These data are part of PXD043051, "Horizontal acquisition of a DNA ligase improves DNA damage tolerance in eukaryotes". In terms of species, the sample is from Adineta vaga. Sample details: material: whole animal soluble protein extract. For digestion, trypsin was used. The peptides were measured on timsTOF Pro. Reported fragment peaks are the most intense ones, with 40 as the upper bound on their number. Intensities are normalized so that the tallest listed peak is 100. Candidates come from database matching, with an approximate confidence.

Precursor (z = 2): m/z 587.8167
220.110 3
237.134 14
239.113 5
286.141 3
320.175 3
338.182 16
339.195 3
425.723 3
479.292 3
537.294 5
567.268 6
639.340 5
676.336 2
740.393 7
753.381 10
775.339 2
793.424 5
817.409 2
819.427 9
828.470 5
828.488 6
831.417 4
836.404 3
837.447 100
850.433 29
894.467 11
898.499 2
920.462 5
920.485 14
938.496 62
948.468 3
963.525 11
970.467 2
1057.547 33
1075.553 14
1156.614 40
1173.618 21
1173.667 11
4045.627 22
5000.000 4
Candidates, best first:
- VHTPTTTVYR (confidence 99%)
PTMs: none
Elemental formula: C52H83N15O16
Explained intensity: 55%
Cleavages seen: 6 of 9
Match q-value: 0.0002
Precursor neutral mass: 1173.619 Da
Identified fragments:
220.110 3 ?
237.134 14 b2
239.113 5 internal HT
286.141 3 ?
320.175 3 y5^2+
338.182 16 b3
339.195 3 ?
425.723 3 ?
479.292 3 ?
537.294 5 ?
567.268 6 ?
639.340 5 y5
676.336 2 ?
740.393 7 y6
753.381 10 ?
775.339 2 ?
793.424 5 ?
817.409 2 ?
819.427 9 b8-H2O
828.470 5 ?
828.488 6 ?
831.417 4 ?
836.404 3 ?
837.447 100 b8
850.433 29 ?
894.467 11 ?
898.499 2 ?
920.462 5 ?
920.485 14 y8-H2O
938.496 62 y8
948.468 3 ?
963.525 11 ?
970.467 2 ?
1057.547 33 y9-H2O
1075.553 14 y9
1156.614 40 ?
1173.618 21 ?
1173.667 11 ?
4045.627 22 ?
5000.000 4 ?